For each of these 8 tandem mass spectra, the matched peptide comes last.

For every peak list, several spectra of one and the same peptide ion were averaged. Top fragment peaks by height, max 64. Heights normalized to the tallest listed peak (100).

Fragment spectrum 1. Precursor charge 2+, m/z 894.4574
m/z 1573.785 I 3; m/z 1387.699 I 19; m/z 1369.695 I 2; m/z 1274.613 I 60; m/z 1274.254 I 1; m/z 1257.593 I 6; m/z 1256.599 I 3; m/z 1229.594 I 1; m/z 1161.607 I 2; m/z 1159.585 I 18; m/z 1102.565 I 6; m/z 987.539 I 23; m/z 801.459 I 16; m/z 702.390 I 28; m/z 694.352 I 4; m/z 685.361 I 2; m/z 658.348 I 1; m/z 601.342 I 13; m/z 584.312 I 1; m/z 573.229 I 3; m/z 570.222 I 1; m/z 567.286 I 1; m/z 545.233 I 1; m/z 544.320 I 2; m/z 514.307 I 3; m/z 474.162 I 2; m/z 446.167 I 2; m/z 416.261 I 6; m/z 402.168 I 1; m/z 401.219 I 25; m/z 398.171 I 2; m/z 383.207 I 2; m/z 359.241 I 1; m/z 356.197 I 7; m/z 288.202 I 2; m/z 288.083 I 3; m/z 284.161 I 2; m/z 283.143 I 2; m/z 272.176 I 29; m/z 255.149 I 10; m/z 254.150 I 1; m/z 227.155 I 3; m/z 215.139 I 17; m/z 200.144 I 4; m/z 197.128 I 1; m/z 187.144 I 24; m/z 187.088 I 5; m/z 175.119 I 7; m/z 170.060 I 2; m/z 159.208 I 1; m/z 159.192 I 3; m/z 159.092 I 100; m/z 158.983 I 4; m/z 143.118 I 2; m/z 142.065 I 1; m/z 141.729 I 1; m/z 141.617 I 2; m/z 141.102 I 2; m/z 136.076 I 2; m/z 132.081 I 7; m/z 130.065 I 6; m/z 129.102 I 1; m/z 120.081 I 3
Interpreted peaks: y1 175.12, y2 288.20, y3 359.24, y4 416.26, y5 544.32, y6 601.34, y7 702.39, y8 801.46, y9 987.54, y10 1102.57, y11 1159.59, y12 1274.61, y13 1387.70, y13++ 694.35, y14 1573.79, b2 215.14, b3 401.22, b4 514.31, y6-NH3 584.31, y7-NH3 685.36, y12-H2O 1256.60, y12-NH3 1257.59, y13-H2O 1369.70, b2-H2O 197.13, b3-H2O 383.21, a2 187.14, int(N(deam)GD) 288.08, int(N(deam)GDW) 474.16, Imm-W 159.09
Suggested sequence: TLWIN(deam)GDWVTGQGALR
Confidence: confident, 99%
Modifications: deamidation on N5 | Calculated monoisotopic mass: 1786.9002 Da | Matched intensity: 77% | Bond coverage: 14 of 15

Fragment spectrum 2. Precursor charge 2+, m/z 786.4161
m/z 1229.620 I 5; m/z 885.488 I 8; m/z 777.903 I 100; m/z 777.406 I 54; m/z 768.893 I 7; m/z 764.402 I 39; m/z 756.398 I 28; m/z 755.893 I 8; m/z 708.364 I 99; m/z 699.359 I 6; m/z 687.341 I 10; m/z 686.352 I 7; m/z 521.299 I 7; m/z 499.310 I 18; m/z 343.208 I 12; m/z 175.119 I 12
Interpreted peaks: y1 175.12, y3 343.21, y4 499.31, y8 885.49, y9++ 521.30, b6 687.34, b11 1229.62, b13++ 699.36, prec-H2O++ 777.41, prec-NH3++ 777.90
Suggested sequence: TQTAERPSTTRPAR
Confidence: fairly confident, 90%
Modifications: none | Calculated monoisotopic mass: 1570.8176 Da | Matched intensity: 55% | Bond coverage: 5 of 13 | Source protein: Cell division protein DamX (damX, P11557) | Protein's organism: Escherichia coli

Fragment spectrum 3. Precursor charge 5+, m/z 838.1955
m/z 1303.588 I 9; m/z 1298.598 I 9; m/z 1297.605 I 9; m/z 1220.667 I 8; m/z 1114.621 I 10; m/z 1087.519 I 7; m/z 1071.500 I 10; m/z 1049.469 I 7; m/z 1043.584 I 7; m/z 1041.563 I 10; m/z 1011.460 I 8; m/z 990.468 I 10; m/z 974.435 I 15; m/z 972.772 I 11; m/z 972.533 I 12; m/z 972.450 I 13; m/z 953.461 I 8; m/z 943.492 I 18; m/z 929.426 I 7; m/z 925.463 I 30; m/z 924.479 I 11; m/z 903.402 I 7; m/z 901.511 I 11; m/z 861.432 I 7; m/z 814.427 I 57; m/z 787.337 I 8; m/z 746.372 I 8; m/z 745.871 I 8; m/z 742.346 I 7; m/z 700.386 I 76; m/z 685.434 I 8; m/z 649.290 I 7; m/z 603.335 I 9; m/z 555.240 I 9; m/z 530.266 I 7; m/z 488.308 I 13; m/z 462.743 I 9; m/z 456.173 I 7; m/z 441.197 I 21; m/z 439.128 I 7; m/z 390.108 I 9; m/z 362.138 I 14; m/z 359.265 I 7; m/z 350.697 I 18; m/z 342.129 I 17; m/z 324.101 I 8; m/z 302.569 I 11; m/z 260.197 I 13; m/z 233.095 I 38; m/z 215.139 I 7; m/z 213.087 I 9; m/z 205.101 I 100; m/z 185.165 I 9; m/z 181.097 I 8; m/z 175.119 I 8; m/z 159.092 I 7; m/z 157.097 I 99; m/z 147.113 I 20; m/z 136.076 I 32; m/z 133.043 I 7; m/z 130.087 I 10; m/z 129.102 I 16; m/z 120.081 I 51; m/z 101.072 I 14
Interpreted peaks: y1 147.11, y2 260.20, y3 359.27, y4 488.31, y5 603.34, y6 700.39, y6++ 350.70, y7 814.43, y9 1041.56, b2 233.10, b3 362.14, b8 974.44, b9 1087.52, b11 1303.59, b24+++ 1011.46, b25+++ 1049.47, y1-H2O 129.10, y1-NH3 130.09, y8-H2O 924.48, y8-NH3 925.46, y8-H2O++ 462.74, a2 205.10, int(PD) 213.09, int(YC(cam)) 324.10, int(PDE) 342.13, int(C(cam)DN) 390.11, int(YC(cam)D) 439.13, int(PDEV) 441.20, int(NPDE) 456.17, Imm-Q 101.07, Imm-F 120.08, Imm-C(cam) 133.04, Imm-Y 136.08
Suggested sequence: TMELNRDNLSEFFNIEHDKFIYC(cam)DNVQNPDEVIK
Confidence: fairly confident, 90%
Modifications: carbamidomethylation on C23 | Calculated monoisotopic mass: 4185.9412 Da | Matched intensity: 65% | Bond coverage: 14 of 33

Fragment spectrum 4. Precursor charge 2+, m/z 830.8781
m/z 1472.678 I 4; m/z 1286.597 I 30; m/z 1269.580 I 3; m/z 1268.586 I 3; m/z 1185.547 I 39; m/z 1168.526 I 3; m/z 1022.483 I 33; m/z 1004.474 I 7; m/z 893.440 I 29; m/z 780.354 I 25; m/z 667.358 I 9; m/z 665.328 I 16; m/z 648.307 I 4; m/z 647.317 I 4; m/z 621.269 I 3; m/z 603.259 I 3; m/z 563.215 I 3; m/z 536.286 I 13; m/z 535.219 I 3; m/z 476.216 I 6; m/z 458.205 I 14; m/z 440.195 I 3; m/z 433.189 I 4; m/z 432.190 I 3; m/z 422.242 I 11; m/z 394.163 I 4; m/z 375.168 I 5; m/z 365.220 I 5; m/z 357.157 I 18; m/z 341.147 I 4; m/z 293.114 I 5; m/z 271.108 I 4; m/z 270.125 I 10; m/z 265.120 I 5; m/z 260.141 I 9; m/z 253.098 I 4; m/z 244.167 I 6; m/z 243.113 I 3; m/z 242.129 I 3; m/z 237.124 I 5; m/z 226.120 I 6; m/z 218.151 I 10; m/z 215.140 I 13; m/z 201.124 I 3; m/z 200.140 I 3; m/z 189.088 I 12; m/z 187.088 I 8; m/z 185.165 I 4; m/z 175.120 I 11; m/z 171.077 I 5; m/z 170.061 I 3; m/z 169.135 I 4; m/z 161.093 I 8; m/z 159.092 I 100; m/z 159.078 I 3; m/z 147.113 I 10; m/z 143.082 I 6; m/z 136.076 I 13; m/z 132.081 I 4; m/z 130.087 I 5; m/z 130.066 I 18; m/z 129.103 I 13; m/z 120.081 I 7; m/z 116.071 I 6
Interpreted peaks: y1 147.11, y2 218.15, y3 365.22, y4 422.24, y5 536.29, y6 665.33, y7 780.35, y8 893.44, y9 1022.48, y10 1185.55, y11 1286.60, y12 1472.68, b2 189.09, b3 375.17, b4 476.22, y1-H2O 129.10, y1-NH3 130.09, y2-H2O 200.14, y2-NH3 201.12, y6-H2O 647.32, y6-NH3 648.31, y9-H2O 1004.47, y10-NH3 1168.53, y11-H2O 1268.59, y11-NH3 1269.58, b2-H2O 171.08, b3-H2O 357.16, b4-H2O 458.21, b5-H2O 621.27, a2 161.09, int(TY-CO) 237.12, int(TY) 265.12, int(YE) 293.11, int(TYE) 394.16, Imm-F 120.08, Imm-Y 136.08, Imm-W 159.09
Suggested sequence: STWTYELDENGFAK
Confidence: confident, 99%
Modifications: none | Calculated monoisotopic mass: 1659.7417 Da | Matched intensity: 75% | Bond coverage: 12 of 13

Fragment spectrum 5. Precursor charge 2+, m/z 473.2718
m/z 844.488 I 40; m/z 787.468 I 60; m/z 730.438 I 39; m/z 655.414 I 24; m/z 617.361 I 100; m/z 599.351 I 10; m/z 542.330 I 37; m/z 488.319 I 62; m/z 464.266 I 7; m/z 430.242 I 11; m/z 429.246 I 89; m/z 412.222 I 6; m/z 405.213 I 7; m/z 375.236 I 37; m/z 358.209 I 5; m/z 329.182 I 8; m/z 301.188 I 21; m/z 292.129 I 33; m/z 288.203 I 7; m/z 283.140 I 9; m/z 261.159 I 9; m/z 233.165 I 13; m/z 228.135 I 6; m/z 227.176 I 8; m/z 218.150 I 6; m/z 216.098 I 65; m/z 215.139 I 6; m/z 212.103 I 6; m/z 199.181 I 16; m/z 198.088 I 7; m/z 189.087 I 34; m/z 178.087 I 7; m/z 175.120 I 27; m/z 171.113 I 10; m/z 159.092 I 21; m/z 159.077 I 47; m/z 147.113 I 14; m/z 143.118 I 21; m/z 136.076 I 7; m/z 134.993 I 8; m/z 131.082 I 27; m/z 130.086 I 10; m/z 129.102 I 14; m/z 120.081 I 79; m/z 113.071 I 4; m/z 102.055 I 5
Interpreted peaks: y1 175.12, y2 288.20, y3 375.24, y4 488.32, y5 617.36, y7 787.47, y8 844.49, b2 159.08, b3 216.10, b4 329.18, y3-NH3 358.21, y5-H2O 599.35, b3-H2O 198.09, a2 131.08, a4 301.19, prec-H2O++ 464.27, int(GL-CO) 143.12, int(GL) 171.11, int(GGL) 228.14, Imm-E 102.06
Suggested sequence: TGGLEISIR
Confidence: confident, 99%
Modifications: none | Calculated monoisotopic mass: 944.5291 Da | Matched intensity: 52% | Bond coverage: 8 of 8

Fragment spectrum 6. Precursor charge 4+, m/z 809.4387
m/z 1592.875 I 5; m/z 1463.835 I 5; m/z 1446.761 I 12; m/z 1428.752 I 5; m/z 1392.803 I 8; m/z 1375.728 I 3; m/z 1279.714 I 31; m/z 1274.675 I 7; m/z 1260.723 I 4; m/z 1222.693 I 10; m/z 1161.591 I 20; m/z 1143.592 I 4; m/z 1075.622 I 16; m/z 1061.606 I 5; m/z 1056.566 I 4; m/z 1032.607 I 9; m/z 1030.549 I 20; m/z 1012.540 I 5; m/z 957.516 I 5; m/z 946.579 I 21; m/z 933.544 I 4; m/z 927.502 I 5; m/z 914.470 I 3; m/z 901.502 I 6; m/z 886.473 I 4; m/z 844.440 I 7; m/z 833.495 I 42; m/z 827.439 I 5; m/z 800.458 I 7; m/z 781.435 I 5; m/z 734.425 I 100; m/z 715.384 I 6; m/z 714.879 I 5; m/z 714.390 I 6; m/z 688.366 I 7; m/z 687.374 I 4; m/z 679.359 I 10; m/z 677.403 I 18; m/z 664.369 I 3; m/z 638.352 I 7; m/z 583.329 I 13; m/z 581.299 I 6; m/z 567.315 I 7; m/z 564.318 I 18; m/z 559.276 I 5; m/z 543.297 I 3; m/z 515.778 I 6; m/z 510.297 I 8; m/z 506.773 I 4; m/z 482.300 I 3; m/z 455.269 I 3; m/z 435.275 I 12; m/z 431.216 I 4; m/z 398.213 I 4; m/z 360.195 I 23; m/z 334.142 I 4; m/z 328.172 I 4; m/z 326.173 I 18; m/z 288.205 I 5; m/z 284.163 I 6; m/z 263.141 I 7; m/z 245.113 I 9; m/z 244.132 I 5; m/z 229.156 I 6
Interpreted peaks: y2 288.21, y3 435.28, y4 564.32, y5 677.40, y6 734.43, y7 833.50, y8 946.58, y9 1075.62, y10 1222.69, y11 1279.71, y12 1392.80, y13 1463.84, y14 1592.88, b4 431.22, b5 559.28, b6 687.37, b7 800.46, b8 901.50, b9 1030.55, b9++ 515.78, b10 1161.59, b10++ 581.30, b11 1274.68, b12 1375.73, b12++ 688.37, b13 1446.76, b16++ 886.47, b3-H2O 284.16, b9-H2O 1012.54, b9-H2O++ 506.77, b12-H2O++ 679.36, b13-H2O 1428.75, b13-H2O++ 714.88, int(PVE) 326.17, int(GFE) 334.14, int(PVEAL) 510.30, int(PVEALG) 567.32, b13-H2O++ isotope 715.38
Suggested sequence: STLEQKLTEMITAPVEALGFELVGIEFIR
Confidence: confident, 99%
Modifications: none | Calculated monoisotopic mass: 3233.7258 Da | Matched intensity: 75% | Bond coverage: 23 of 28 | Source protein: Ribosome maturation factor RimP (rimP, P0A8A8) | Protein's organism: Escherichia coli

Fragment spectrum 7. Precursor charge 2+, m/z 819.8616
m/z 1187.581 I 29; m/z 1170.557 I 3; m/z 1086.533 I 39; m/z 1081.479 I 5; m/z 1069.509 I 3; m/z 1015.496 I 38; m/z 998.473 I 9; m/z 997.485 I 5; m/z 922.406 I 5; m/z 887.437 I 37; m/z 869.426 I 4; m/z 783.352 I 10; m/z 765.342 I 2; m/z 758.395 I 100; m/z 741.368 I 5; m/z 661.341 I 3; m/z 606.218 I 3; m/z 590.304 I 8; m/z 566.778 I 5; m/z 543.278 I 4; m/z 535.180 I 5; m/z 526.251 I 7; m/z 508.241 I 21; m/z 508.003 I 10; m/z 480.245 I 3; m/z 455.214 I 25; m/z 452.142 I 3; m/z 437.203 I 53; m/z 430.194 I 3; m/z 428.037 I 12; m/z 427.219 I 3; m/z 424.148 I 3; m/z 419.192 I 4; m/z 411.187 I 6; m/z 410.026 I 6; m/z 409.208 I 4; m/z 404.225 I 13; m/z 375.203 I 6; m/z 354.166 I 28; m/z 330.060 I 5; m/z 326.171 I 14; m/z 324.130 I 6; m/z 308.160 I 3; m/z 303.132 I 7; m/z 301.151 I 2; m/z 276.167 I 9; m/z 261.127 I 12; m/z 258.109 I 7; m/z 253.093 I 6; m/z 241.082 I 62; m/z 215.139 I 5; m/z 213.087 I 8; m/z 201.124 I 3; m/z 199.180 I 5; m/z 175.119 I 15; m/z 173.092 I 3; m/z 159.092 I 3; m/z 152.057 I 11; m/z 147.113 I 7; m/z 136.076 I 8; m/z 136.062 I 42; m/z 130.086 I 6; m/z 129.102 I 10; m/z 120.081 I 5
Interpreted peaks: y1 175.12, y2 276.17, y3 404.23, y4 590.30, y5 661.34, y6 758.40, y7 887.44, y8 1015.50, y9 1086.53, y10 1187.58, b3 452.14, y6-NH3 741.37, y7-H2O 869.43, y8-H2O 997.49, y8-NH3 998.47, y9-NH3 1069.51, y10-NH3 1170.56, b2-H3PO4 241.08, b3-H3PO4 354.17, b4-H3PO4 455.21, b4-H2O 535.18, b5-H3PO4 526.25, b5-H2O 606.22, b7-H3PO4 783.35, a3 424.15, int(TA) 173.09, int(LT) 215.14, int(QE) 258.11, int(TAQ) 301.15, int(TAQE) 430.19, Imm-W 159.09
Suggested sequence: (ac)-T(ph)DLTAQEPAWQTR
Confidence: confident, 99%
Modifications: acetylation on the N-terminus and phosphorylation on T1 | Calculated monoisotopic mass: 1637.7087 Da | Matched intensity: 61% | Bond coverage: 10 of 12 | Source protein: NADH-quinone oxidoreductase subunit C/D (nuoC, P33599) | Protein's organism: Escherichia coli

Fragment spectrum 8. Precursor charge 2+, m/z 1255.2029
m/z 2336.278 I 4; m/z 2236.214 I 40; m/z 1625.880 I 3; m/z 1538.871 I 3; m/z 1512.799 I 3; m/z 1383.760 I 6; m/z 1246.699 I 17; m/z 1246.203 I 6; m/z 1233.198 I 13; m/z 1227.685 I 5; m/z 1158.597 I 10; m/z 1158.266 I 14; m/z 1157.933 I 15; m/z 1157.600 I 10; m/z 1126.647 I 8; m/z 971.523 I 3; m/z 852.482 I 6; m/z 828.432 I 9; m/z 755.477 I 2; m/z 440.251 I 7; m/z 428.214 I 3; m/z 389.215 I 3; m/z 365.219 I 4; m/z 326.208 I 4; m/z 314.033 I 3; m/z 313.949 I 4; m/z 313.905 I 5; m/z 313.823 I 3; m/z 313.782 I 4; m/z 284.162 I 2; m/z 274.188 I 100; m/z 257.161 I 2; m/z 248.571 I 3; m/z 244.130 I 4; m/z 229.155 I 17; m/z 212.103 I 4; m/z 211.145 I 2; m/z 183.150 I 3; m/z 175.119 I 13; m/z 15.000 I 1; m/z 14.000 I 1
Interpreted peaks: y1 175.12, y2 274.19, y3 389.22, y8 971.52, y12 1383.76, y13 1512.80, y14 1625.88, b7 755.48, b10 1126.65, b14 1538.87, b20 2236.21, y2-NH3 257.16, b3-H2O 284.16, prec-H2O++ 1246.20, prec-NH3++ 1246.70
Suggested sequence: TTVIALREIEEGLINNQILDVR
Confidence: fairly confident, 90%
Modifications: none | Calculated monoisotopic mass: 2508.3912 Da | Matched intensity: 57% | Bond coverage: 8 of 21 | Source protein: DNA-directed RNA polymerase subunit omega (rpoZ, P0A800) | Protein's organism: Escherichia coli

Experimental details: The biological source of the sample is Escherichia coli. Fragmentation = HCD.